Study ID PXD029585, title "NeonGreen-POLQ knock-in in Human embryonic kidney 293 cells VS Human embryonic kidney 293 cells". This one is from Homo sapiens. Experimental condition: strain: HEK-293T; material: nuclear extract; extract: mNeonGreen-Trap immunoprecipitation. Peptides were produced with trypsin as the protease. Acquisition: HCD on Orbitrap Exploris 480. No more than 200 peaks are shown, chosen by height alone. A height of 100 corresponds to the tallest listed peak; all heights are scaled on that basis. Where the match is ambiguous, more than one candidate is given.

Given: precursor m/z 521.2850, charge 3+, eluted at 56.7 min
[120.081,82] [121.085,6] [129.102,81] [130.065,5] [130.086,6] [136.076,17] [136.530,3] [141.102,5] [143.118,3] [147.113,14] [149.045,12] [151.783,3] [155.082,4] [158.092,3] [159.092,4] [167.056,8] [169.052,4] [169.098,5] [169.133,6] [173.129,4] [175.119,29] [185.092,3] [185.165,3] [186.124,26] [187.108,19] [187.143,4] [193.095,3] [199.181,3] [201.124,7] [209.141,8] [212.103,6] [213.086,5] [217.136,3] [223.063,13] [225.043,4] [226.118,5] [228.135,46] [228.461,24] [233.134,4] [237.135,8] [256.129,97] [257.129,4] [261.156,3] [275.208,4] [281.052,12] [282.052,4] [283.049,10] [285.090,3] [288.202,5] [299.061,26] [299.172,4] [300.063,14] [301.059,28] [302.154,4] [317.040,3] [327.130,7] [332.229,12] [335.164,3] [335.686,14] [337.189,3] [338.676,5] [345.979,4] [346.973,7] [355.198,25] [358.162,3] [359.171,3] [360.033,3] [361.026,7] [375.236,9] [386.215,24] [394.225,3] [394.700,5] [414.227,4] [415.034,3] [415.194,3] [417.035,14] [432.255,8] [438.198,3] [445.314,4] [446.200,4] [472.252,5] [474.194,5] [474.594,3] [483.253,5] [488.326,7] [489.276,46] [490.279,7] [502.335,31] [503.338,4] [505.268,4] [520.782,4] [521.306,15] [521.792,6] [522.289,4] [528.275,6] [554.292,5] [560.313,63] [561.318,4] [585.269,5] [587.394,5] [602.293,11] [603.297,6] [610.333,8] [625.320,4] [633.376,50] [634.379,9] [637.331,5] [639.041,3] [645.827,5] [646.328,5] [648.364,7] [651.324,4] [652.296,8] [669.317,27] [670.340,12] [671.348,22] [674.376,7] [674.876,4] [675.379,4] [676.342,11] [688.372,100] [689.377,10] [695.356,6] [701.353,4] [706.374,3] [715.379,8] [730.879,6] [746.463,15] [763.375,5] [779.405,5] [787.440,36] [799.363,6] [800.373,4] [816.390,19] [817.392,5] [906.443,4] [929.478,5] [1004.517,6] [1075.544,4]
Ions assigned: 147.113 -> y1+ | 275.208 -> y2+ | 332.229 -> y3+ | 445.314 -> y4+ | 502.335 -> y5+ | 633.376 -> y6+ | 746.463 -> y7+ | 610.333 -> y11++ | 674.376 -> y12++ | 669.317 -> b6+ | 335.164 -> b6++ | 816.390 -> b7+ | 929.478 -> b8+ | 129.102 -> y1-H2O+ | 130.086 -> y1-NH3+ | 652.296 -> b6-NH3+ | 799.363 -> b7-NH3+ | 187.108 -> a2+ | 228.135 -> internal-GLG | 302.154 -> internal-LMG | 327.130 -> internal-PDN | 120.081 -> Imm-F | 121.085 -> Imm-F iso1 | 503.338 -> y5+ iso1 | 634.379 -> y6+ iso1 | 674.876 -> y12++ iso1 | 675.379 -> y12++ iso2 | 800.373 -> b7-NH3+ iso1 | 817.392 -> b7+ iso1
Hits:
- DVKPDNFLMGLGKK (firm)
Mods: none
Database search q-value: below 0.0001
Precursor neutral mass: 1560.833 Da
Stretches of unproven order: D1-V2, P4-N6